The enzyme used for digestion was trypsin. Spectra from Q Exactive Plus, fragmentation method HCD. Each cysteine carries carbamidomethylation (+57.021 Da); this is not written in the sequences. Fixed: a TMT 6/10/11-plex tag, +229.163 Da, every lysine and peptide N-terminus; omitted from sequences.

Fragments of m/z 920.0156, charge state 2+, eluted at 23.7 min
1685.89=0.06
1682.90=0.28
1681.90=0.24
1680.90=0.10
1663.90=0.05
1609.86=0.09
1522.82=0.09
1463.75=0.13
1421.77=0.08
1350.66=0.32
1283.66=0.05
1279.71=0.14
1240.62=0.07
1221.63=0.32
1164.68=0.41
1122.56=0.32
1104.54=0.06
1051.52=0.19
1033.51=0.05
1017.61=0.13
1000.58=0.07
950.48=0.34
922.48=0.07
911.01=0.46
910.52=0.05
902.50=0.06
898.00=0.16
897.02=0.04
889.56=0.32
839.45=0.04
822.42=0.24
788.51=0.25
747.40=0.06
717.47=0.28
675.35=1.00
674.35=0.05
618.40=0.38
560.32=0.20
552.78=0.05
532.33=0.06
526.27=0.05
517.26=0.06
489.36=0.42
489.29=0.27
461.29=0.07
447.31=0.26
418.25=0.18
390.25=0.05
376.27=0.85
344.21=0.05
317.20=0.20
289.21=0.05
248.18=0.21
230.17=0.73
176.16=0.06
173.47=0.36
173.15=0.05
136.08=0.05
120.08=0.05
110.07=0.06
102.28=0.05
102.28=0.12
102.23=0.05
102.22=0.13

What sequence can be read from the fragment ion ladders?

The precursor at m/z 920.0156, charge 2+, has a neutral mass of 1838.017 Da.

The y series is read from the C-terminus and starts from water plus a proton (19.018):
y1 376.27: +357.25 = K(+229.16)
y2 489.36: +113.09 = L/I
y3 618.40: +129.04 = E
y4 717.47: +99.07 = V
y5 788.51: +71.04 = A
y6 889.56: +101.05 = T
y7 1017.61: +128.05 = Q
y8 1164.68: +147.07 = F
y9 1279.71: +115.03 = D
y11 1421.77: +142.06 = a mass that would fit A + A
y12 1522.82: +101.05 = T
Subtracting the last y ion from MH+: 316.20 = S with the terminal +229.16

Take a proton (1.007) as the start and read the b series from the N-terminus:
b1 317.20: +316.19 = S with the terminal +229.16
b2 418.25: +101.05 = T
b3 489.29: +71.04 = A
b4 560.32: +71.03 = A
b5 675.35: +115.03 = D
b6 822.42: +147.07 = F
b7 950.48: +128.06 = Q
b8 1051.52: +101.04 = T
b9 1122.56: +71.04 = A
b10 1221.63: +99.07 = V
b11 1350.66: +129.03 = E
b12 1463.75: +113.09 = L/I
The last b ion falls 357.26 short of MH+ minus water, which corresponds to K(+229.16)

The peptide STAADFQTAVEIK is the match, with a theoretical mass of 1838.019 Da. Caveat: nothing in these steps tells L from I.

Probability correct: 0.99
What each peak is: b5 (675.35); y1 (376.27); whole tag (230.17); p-H2O++ (911.01); y2 (489.36); y8 (1164.68); y3 (618.40); b7 (950.48); y6 (889.56); b11 (1350.66); b10 (1221.63); b9 (1122.56); y4 (717.47); b3 (489.29); y5 (788.51); b6 (822.42); b1 (317.20); b4 (560.32); b8 (1051.52); b2 (418.25); y9 (1279.71); y7 (1017.61); b12 (1463.75); y12 (1522.82); y11 (1421.77); a3 (461.29); a7 (922.48); y7-NH3 (1000.58); b9-H2O (1104.54); a4 (532.33); b8-H2O (1033.51); a1 (289.21); a2 (390.25); immonium F (120.08)